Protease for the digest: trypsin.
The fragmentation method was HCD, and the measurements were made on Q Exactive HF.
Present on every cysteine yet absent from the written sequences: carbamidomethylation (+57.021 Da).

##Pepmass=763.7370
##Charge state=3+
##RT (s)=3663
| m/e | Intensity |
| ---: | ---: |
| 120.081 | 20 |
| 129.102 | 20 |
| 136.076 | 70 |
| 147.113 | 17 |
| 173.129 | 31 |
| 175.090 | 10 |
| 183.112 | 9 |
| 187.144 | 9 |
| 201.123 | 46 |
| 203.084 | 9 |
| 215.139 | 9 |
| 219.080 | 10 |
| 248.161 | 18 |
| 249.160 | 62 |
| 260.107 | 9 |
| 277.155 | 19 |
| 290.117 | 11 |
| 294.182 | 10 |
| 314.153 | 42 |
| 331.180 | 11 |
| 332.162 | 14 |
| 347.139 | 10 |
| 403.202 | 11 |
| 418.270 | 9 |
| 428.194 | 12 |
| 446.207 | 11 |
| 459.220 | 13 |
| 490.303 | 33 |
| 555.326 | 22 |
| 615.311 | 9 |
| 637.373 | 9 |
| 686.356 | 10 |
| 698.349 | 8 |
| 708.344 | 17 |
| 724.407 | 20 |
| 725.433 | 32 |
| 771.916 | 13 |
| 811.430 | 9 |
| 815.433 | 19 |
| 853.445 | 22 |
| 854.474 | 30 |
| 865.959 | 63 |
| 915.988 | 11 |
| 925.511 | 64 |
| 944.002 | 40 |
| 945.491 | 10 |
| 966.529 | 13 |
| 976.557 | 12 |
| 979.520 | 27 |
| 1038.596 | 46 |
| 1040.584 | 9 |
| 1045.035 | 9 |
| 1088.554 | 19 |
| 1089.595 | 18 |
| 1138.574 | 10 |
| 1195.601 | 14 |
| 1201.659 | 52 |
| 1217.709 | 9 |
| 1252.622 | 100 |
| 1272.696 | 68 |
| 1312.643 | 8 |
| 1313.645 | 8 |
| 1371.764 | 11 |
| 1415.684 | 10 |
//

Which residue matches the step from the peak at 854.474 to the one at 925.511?
Peak-to-peak difference 71.037; matches alanine (A), residue mass 71.037.

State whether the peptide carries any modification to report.
No.

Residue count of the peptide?
It has 23 residues.

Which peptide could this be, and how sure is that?
ISMAGVTSGNVAYLAEGIHAVTK [99%]

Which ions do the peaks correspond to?
* 129.102 = y1-H2O
* 136.076 = imm Y
* 147.113 = y1
* 173.129 = a2
* 175.090 = int. MA-CO
* 183.112 = b2-H2O
* 201.123 = b2
* 203.084 = int. MA
* 219.080 = int. SM
* 248.161 = y2
* 249.160 = int. YL-CO
* 260.107 = int. MAG
* 277.155 = int. YL
* 290.117 = int. SMA
* 314.153 = b3-H2O
* 332.162 = b3
* 347.139 = int. SMAG
* 403.202 = b4
* 418.270 = y4
* 555.326 = y5
* 725.433 = y7
* 771.916 = y15²⁺
* 815.433 = y16²⁺
* 854.474 = y8
* 865.959 = y17²⁺
* 925.511 = y9
* 944.002 = y19²⁺
* 979.520 = y20²⁺
* 1038.596 = y10
* 1045.035 = y21²⁺
* 1201.659 = y11
* 1272.696 = y12
* 1371.764 = y13

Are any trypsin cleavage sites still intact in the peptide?
Count: 0.

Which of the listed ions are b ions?
b2, b3 and b4.

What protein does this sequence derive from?
Aspartate aminotransferase (LOC118301809, A0A8D3C9M4), residues 419 to 441 (shared; other genes: 1).

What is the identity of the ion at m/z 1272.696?
It is y12 at m/z 1272.696: the last 12 residues (AYLAEGIHAVTK), charge 1+.